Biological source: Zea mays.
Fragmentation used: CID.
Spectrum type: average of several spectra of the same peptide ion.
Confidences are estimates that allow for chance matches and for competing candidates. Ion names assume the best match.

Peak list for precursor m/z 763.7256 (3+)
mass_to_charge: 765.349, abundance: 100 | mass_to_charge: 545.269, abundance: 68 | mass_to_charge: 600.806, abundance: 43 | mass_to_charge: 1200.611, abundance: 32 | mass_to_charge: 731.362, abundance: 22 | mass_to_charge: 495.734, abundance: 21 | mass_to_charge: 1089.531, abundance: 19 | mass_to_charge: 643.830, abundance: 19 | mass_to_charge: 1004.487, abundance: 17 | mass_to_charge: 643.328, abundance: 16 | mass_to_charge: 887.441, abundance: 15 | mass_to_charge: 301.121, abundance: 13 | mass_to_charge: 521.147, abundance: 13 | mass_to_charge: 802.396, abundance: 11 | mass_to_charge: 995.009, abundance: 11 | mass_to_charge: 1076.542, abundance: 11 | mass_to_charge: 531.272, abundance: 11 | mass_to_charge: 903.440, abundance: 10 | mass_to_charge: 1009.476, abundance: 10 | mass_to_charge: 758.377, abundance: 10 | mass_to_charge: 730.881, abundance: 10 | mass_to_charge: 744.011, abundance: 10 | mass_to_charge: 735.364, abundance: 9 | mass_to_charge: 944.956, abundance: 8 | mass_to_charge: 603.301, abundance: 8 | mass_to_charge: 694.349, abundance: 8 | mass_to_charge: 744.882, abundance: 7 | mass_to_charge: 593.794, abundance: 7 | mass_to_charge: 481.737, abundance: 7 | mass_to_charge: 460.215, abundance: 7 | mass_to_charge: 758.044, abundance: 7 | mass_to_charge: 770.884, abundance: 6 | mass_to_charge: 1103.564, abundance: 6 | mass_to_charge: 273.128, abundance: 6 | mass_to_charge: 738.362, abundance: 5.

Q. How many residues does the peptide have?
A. 21 amino acid residues.

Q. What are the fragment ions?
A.
603.30: y5
731.36: y6 +Q
802.40: y7 +A
903.44: y8 +T
1004.49: y9 +T
1103.56: y10 +V
1200.61: y11 +P
600.81: y11++
995.01: y19++
1076.54: y20++ +Y
301.12: b2 +HY
765.35: b6
460.22: b8++ +PG
495.73: b9++ +A
1089.53: b10 +V
545.27: b10++
593.79: b11++ +P
643.33: b12++ +V
735.36: b14-H2O++
770.88: b15-H2O++
273.13: a2
758.04: prec-NH3+++
643.83: b12++ M+1
758.38: prec-NH3+++ M+1

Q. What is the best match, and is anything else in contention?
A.
  HYLVDHPGAVPVTTAQGEELR (99%)

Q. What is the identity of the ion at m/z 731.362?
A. m/z 731.362 corresponds to y6, i.e. the last 6 residues (QGEELR), charge 1+.